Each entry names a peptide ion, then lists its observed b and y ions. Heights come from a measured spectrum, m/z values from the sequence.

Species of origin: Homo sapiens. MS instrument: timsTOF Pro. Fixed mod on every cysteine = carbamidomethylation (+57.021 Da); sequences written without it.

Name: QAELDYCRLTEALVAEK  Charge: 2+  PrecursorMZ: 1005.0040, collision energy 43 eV
276.155 0.896 y2
347.193 0.766 y3
446.261 1.000 y4
559.345 0.493 y5
1450.663 0.636 b12

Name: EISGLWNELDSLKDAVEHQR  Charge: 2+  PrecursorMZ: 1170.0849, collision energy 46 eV
387.187 0.104 b4
440.236 1.000 y3
569.279 0.281 y4
668.347 0.229 y5
686.351 0.104 b6
739.385 0.479 y6
854.411 0.229 y7
982.506 0.750 y8
1095.591 0.115 y9

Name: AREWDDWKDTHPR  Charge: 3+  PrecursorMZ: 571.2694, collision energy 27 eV
272.172 0.084 y2
377.204 0.275 y6(2+)
409.231 0.443 y3
470.243 0.443 y7(2+)
480.204 0.298 b7(2+)
510.278 0.458 y4
527.757 0.321 y8(2+)
544.251 0.298 b8(2+)
601.765 0.305 b9(2+)
625.305 1.000 y5
658.294 0.336 b5
720.818 0.099 b11(2+)
742.831 0.443 y11(2+)
753.400 0.176 y6
769.345 0.267 b12(2+)
773.321 0.557 b6
959.401 0.183 b7

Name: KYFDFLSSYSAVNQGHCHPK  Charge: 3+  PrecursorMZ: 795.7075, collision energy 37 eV
244.166 0.311 y2
292.166 0.519 b2
432.201 0.519 y7(2+)
439.234 0.490 b3
489.222 0.613 y8(2+)
538.756 0.858 y9(2+)
541.255 0.755 y4
554.261 0.670 b4
574.275 1.000 y10(2+)
576.274 0.406 b9(2+)
617.791 0.113 y11(2+)
619.790 0.528 b10(2+)
678.314 0.415 y5
699.323 0.528 y12(2+)
701.329 0.519 b5
735.336 0.321 y6
742.839 0.340 y13(2+)
786.355 0.358 y14(2+)
814.413 0.208 b6
842.897 0.632 y15(2+)
854.404 0.094 b15(2+)
863.394 0.472 y7
901.445 0.670 b7
916.431 0.349 y16(2+)
922.934 0.481 b16(2+)
973.944 0.443 y17(2+)
977.437 0.538 y8
988.477 0.377 b8
1002.949 0.519 b17(2+)
1047.479 0.538 y18(2+)
1071.479 0.387 b18(2+)
1076.505 0.274 y9
1129.010 0.972 y19(2+)
1147.542 0.217 y10
1234.575 0.340 y11
1309.610 0.094 b11
1397.638 0.189 y12